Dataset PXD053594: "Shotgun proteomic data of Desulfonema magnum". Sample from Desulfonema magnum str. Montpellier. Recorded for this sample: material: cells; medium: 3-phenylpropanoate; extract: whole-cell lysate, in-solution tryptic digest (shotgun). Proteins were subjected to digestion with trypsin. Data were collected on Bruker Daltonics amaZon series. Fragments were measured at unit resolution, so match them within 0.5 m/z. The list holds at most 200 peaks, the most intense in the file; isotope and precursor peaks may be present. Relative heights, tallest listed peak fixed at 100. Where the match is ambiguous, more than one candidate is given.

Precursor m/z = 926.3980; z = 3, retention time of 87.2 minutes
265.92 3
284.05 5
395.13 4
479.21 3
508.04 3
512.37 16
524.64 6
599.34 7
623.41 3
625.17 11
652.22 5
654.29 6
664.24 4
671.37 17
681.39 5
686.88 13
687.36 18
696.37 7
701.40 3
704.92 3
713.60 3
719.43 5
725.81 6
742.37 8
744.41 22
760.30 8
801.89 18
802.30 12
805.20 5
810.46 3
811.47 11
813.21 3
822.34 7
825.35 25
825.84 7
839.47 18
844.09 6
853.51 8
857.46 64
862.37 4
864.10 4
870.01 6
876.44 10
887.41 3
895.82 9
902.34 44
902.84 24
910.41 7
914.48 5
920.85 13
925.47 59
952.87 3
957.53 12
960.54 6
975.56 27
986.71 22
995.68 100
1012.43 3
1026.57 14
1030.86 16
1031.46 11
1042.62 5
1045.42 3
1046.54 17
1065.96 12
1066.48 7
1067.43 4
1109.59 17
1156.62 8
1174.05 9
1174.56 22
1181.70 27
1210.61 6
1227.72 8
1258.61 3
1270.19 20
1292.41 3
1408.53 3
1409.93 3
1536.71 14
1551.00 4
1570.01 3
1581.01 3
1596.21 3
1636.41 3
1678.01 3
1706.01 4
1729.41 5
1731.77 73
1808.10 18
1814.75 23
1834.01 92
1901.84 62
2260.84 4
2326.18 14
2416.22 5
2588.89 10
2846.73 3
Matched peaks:
599.34 y5+
957.53 y9+
686.88 y13++
744.41 y14++
801.89 y15++
1731.77 y16+
902.34 y17++
1901.84 y18+
986.71 y19++
1065.96 y21++
1174.05 y23++
2588.89 y25+
864.10 y25+++
805.20 b8+
876.44 b9+
975.56 b10+
1046.54 b11+
960.54 b19++
857.46 y16-H2O++
1030.86 y20++ or b21-H2O++
920.85 precursor-H2O+++
Peptide: TSEISEASAVAEDDPSC[+57.0215]AVSATAEHSR
Match probability: 0.98
Calculated mass: 2776.2094 Da
Precursor mass error: -13.4 ppm
Matched intensity: 36%
Backbone bonds with an ion: 13 of 26
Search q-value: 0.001
Protein match: Pyruvate:ferredoxin oxidoreductase (por1, A0A975BMI6)
Location: 1176-1202
Taxon: Desulfonema magnum
Neutral mass: 2776.172 Da
Order not fixed by the main ion series: T1-S2, E3-I4, S5-E6, A7-S8, P15-A18, S20-T22, A23-R27